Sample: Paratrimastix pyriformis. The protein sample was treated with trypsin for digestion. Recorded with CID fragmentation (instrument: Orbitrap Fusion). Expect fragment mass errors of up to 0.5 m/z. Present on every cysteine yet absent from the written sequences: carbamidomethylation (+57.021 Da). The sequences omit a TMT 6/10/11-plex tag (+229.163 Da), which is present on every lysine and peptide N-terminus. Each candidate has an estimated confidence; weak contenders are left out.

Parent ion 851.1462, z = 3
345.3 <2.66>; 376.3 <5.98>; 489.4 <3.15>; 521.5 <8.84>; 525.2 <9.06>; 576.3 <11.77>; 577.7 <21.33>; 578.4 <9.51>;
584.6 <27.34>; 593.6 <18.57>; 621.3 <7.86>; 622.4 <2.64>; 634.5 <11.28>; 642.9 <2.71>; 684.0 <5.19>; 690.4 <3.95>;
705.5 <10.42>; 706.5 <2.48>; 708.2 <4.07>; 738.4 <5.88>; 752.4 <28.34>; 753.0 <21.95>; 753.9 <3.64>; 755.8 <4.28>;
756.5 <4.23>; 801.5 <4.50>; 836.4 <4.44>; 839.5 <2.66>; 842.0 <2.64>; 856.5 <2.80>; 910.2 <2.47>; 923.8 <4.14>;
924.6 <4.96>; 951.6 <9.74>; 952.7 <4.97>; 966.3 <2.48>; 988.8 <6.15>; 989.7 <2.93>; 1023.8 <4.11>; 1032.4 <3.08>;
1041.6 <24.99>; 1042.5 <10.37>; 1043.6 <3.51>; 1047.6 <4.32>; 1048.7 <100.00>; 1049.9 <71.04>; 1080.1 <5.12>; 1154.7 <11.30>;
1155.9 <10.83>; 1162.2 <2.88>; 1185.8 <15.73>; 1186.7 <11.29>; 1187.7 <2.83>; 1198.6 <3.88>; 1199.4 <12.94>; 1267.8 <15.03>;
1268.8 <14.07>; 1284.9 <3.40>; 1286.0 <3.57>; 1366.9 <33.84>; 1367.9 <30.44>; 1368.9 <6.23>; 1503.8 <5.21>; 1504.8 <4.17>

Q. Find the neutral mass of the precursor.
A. The value is 2550.417 Da, the product of (m/z − 1.00728) and 3.

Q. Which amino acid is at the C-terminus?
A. Lysine, K.

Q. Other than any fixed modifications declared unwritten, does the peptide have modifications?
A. No modifications to list.

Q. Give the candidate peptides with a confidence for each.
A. {"DLYSFGELLVHPVFESLK": "99%"}

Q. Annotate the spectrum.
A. y1 (376.3), y2 (489.4), y3 (576.3), y4 (705.5), y6 (951.6), y7 (1048.7), y7++ (525.2), y8 (1185.8), y9 (1284.9), y9++ (642.9), y15++ (966.3), y16++ (1047.6), b1 (345.3), b3 (621.3), b7 (1041.6), b7++ (521.5), b8 (1154.7), b9 (1267.8), b10 (1366.9), b10++ (684.0), b11 (1503.8), b11++ (752.4), b15++ (988.8), y8++ or a3 (593.6), b3 13C (622.4), y4 13C (706.5), y6 13C (952.7), b7 13C (1042.5), y7 13C (1049.9), y8 13C (1186.7), b9 13C (1268.8), b10 13C (1367.9), b11 13C (1504.8)

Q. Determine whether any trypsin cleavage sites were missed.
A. The peptide contains none.